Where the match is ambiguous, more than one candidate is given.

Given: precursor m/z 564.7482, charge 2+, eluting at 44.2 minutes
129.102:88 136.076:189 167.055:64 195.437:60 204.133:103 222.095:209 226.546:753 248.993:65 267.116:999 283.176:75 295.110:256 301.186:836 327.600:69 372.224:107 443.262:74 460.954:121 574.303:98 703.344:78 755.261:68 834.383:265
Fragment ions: 204.13 y(2) +GK; 301.19 y(3) +P; 372.22 y(4) +A; 443.26 y(5) +A; 574.30 y(6) +M; 703.34 y(7) +E; 834.38 y(8) +M; 295.11 b(2) +MY; 129.10 y(1)-H2O; 283.18 y(3)-H2O; 267.12 a(2); 136.08 Imm-Y
Proposed peptide: MYMEMAAPGK 99%
Modified residues: none
Chemical formula: C48H77N11O14S3
Monoisotopic mass: 1127.4814 Da
Share of listed intensity explained: 69%
Bonds covered: 7 of 9
From protein: Peptide/nickel transport system substrate-binding protein (SAMN02745226_00706, A0A1M7SBG3)
Protein positions: 463-472
Protein's organism: Fervidobacterium gondwanense
Precursor neutral mass: 1127.482 Da

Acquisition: The sample material stems from Fervidobacterium gondwanense DSM 13020. Recorded for this sample: strain: DSM 13020; genome: CP126501. The peptides come from proteins digested with trypsin. For these measurements the instrument was Orbitrap Exploris 480.